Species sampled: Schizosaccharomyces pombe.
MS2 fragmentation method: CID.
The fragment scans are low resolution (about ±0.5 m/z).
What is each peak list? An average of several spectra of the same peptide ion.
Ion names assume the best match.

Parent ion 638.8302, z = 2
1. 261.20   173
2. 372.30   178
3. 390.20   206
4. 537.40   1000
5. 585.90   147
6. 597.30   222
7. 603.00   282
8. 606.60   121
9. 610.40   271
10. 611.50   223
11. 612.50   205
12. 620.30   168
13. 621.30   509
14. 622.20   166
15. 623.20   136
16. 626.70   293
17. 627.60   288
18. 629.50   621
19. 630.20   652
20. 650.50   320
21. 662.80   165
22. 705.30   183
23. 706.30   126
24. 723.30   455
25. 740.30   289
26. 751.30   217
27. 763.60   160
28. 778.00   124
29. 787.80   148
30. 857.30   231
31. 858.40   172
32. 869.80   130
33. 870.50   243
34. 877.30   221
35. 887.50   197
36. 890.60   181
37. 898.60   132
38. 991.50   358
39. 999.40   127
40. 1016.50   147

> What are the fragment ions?
261.20 (y2 +NK) | 390.20 (y3 +E) | 537.40 (y4 +F) | 650.50 (y5 +L) | 763.60 (y6 +L) | 877.30 (y7 +N) | 991.50 (y8 +N) | 740.30 (b7) | 887.50 (b8 +F) | 1016.50 (b9 +E) | 610.40 (b6-NH3) | 870.50 (b8-NH3) | 372.30 (a4 or y3-H2O) | 630.20 (parent-H2O^2)

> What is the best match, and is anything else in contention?
DGLNNLLFENK (prob. 0.99)

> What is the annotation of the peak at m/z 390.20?
m/z 390.20 represents y3, namely the last 3 residues (ENK), charge 1+.